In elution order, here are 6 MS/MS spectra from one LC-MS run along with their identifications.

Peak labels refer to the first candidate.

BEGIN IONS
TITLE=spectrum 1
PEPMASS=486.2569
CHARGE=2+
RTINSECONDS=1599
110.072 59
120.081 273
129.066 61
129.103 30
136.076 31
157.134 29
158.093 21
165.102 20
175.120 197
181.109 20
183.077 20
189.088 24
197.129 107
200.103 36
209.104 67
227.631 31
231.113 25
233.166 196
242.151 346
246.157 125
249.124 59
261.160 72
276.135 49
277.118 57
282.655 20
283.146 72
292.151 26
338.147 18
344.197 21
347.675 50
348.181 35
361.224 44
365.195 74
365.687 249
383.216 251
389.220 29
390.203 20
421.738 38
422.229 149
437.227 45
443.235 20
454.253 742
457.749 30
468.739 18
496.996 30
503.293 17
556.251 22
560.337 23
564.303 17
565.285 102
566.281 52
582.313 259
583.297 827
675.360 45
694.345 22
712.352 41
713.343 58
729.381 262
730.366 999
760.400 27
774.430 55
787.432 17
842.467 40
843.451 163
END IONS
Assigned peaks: 175.120 = y1+ +R; 246.157 = y2+ +A; 383.216 = y3+ +H; 454.253 = y4+ +A; 227.631 = y4++; 583.297 = y5+ +Q(+0.98); 292.151 = y5++; 730.366 = y6+ +F; 365.687 = y6++; 843.451 = y7+ +L; 422.229 = y7++; 457.749 = y8++ +A; 129.066 = b2+ +GA; 242.151 = b3+ +L; 389.220 = b4+ +F; 158.093 = y1-NH3+; 437.227 = y4-NH3+; 713.343 = y6-NH3+; 361.224 = a4+; 181.109 = int(AH-CO); 209.104 = int(AH); 233.166 = int(LF-CO); 249.124 = int(FQ(+0.98)-CO); 261.160 = int(LF); 277.118 = int(FQ(+0.98)); 338.147 = int(Q(+0.98)AH); 390.203 = int(LFQ(+0.98)); 110.072 = Imm-H; 120.081 = Imm-F
Proposed sequence: GALFQ(+0.98)AHAR 99%
Modified residues: deamidation on Q5; Calculated mass: 970.4985 Da; Matched intensity: 75%

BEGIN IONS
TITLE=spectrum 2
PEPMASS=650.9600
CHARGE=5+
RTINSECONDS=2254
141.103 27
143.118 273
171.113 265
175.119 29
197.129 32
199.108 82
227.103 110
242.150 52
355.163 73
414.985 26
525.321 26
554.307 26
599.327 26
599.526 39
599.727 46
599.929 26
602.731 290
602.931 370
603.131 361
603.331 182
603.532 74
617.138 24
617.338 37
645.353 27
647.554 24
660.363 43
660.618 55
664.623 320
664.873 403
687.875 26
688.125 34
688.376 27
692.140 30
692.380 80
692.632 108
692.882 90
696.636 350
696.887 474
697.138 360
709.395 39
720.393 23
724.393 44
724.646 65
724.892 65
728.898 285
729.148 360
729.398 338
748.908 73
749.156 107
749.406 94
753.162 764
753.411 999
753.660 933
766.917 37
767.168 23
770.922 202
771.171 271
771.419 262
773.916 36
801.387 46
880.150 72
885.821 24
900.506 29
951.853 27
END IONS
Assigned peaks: 175.119 = y1+ +R; 645.353 = y11++; 709.395 = y12++ +K; 773.916 = y13++ +E; 885.821 = y23+++; 602.731 = y26^5 +PEQ; 171.113 = b2+ +GL; 242.150 = b3+ +A; 143.118 = a2+; 647.554 = parent-NH3^5; 602.931 = y26^5 iso1; 603.131 = y26^5 iso2; 603.331 = y26^5 iso3
Proposed sequence: GLAPEQPVTLRASLRDEKGALFQAHARYR 90%
Modified residues: none; Calculated mass: 3249.7483 Da; Matched intensity: 19%

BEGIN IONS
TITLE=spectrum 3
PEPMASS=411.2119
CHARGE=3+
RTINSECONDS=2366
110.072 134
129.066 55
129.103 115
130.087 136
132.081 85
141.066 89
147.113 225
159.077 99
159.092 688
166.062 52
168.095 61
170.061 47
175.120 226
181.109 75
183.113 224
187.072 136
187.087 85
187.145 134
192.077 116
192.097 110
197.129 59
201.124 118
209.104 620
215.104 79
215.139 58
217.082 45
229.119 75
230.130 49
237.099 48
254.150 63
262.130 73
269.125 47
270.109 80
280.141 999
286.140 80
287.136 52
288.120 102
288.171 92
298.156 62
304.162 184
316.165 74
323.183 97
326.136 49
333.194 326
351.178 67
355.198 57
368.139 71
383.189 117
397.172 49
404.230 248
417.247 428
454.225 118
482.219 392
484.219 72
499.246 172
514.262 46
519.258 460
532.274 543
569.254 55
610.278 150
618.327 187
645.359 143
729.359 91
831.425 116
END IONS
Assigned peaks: 175.120 = y1+ +R; 304.162 = y2+ +E; 417.247 = y3+ +L; 532.274 = y4+ +D; 645.359 = y5+ +L; 323.183 = y5++; 831.425 = y7+ +GE; 187.072 = b2+ +AD; 288.120 = b3+ +T; 287.136 = y2-NH3+; 514.262 = y4-H2O+; 270.109 = b3-H2O+; 569.254 = b6-H2O+; 159.077 = a2+
Proposed sequence: ADTLGELDLER 99%
Modified residues: none; Calculated mass: 1230.6092 Da; Matched intensity: 23%
Probably mixed in: AHAMAQVDAWK/3 at m/z 409.87, with 147.113 = y1+; 209.104 = b2+; 280.141 = b3+; 333.194 = y2+; 404.230 = y3+; 482.219 = b5+; 519.258 = y4+; 610.278 = b6+; 618.327 = y5+

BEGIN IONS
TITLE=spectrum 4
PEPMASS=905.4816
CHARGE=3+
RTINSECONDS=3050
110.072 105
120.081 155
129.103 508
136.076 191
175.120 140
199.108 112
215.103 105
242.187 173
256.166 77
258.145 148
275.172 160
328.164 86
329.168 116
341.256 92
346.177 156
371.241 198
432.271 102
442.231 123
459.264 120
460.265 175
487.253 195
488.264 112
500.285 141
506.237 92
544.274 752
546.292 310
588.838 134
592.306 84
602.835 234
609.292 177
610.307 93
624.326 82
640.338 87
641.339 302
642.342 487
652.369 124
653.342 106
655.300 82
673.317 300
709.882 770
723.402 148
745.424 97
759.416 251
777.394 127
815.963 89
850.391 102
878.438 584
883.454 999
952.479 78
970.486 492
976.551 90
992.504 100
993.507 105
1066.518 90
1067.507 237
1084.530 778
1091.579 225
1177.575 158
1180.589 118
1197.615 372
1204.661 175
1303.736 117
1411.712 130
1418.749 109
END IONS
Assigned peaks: 275.172 = y2+ +QK; 487.253 = y4+ +PD; 544.274 = y5+ +G; 673.317 = y6+ +E; 883.454 = y8+ +PL; 442.231 = y8++; 970.486 = y9+ +S; 1084.530 = y10+ +N; 1197.615 = y11+ +L; 1411.712 = y13+ +DV; 242.187 = b2+ +IK; 341.256 = b3+ +V; 976.551 = b9+; 1091.579 = b10+ +D; 546.292 = b10++; 1204.661 = b11+ +I; 602.835 = b11++; 1303.736 = b12+ +V; 652.369 = b12++; 1418.749 = b13+ +D; 709.882 = b13++; 759.416 = b14++ +V; 815.963 = b15++ +L; 129.103 = y1-H2O+; 258.145 = y2-NH3+; 952.479 = y9-H2O+; 1066.518 = y10-H2O+; 1067.507 = y10-NH3+; 1180.589 = y11-NH3+; 640.338 = y12-NH3++; 215.103 = int(VD); 609.292 = int(PLEGPD); 136.076 = Imm-Y
Proposed sequence: IKVTKDGYADIVDVLNSPLEGPDQK 99%
Modified residues: none; Calculated mass: 2713.4174 Da; Matched intensity: 65%

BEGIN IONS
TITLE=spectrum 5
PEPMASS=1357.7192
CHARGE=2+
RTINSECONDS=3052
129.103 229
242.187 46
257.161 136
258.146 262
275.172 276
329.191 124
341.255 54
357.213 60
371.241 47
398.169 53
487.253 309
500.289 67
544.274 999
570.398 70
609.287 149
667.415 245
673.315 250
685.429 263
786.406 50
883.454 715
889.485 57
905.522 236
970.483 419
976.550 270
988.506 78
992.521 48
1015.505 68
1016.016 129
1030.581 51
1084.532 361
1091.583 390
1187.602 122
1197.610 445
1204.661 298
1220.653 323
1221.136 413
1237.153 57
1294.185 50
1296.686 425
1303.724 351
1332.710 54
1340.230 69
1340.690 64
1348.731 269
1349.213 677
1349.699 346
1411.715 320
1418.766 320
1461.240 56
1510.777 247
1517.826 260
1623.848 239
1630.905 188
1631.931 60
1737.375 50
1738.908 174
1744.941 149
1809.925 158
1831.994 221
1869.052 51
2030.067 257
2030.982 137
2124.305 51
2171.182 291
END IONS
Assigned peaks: 275.172 = y2+ +QK; 487.253 = y4+ +PD; 544.274 = y5+ +G; 673.315 = y6+ +E; 786.406 = y7+ +L; 883.454 = y8+ +P; 970.483 = y9+ +S; 1084.532 = y10+ +N; 1197.610 = y11+ +L; 1296.686 = y12+ +V; 1411.715 = y13+ +D; 1510.777 = y14+ +V; 1623.848 = y15+ +I; 1738.908 = y16+ +D; 1809.925 = y17+ +A; 1015.505 = y19++ +GY; 1187.602 = y22++ +TKD; 242.187 = b2+ +IK; 341.255 = b3+ +V; 570.398 = b5+ +TK; 685.429 = b6+ +D; 905.522 = b8+ +GY; 976.550 = b9+ +A; 1091.583 = b10+ +D; 1204.661 = b11+ +I; 1303.724 = b12+ +V; 1418.766 = b13+ +D; 1517.826 = b14+ +V; 1630.905 = b15+ +L; 1744.941 = b16+ +N; 1831.994 = b17+ +S; 2171.182 = b20+ +PLE; 1220.653 = b23++ +GPD; 129.103 = y1-H2O+; 257.161 = y2-H2O+; 258.146 = y2-NH3+; 667.415 = b6-H2O+; 1348.731 = parent-H2O++; 1349.213 = parent-NH3++; 398.169 = int(GPDQ); 609.287 = int(PLEGPD); 1016.016 = y19++ iso1
Proposed sequence: IKVTKDGYADIVDVLNSPLEGPDQK 99%
Modified residues: none; Calculated mass: 2713.4174 Da; Matched intensity: 84%

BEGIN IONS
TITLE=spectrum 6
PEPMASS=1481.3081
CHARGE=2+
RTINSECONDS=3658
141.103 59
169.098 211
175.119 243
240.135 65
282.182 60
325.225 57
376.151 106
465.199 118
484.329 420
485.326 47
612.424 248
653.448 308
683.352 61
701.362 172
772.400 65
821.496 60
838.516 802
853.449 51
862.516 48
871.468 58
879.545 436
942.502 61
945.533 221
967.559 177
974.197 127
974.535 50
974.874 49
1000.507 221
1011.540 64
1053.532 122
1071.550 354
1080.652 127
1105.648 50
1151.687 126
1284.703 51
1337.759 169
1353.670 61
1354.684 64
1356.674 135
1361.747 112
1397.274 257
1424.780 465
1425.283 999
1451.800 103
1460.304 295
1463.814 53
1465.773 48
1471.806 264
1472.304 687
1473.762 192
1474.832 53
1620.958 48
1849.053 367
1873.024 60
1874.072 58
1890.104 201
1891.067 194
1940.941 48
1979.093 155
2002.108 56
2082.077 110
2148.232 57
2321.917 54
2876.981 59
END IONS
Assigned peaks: 175.119 = y1+ +R; 484.329 = y4+ +PLV; 612.424 = y5+ +K; 838.516 = y7+ +PE; 967.559 = y8+ +E; 1080.652 = y9+ +L; 1151.687 = y10+ +A; 1337.759 = y11+ +W; 1620.958 = y14+ +GLL; 1849.053 = y16+ +PM; 2148.232 = y19+ +GLE; 1424.780 = y27++; 821.496 = y7-NH3+; 1472.304 = parent-H2O++; 282.182 = int(PAL); 1425.283 = y27++ iso1
Proposed sequence: (+42.01)-APALGGSFAGLEPMGLLWALEPEKPLVR 90%
Modified residues: acetylation on the N-terminus; Calculated mass: 2960.5834 Da; Matched intensity: 46%

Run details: The sample is from Homo sapiens. The protease used was trypsin. How were the ions fragmented? By HCD.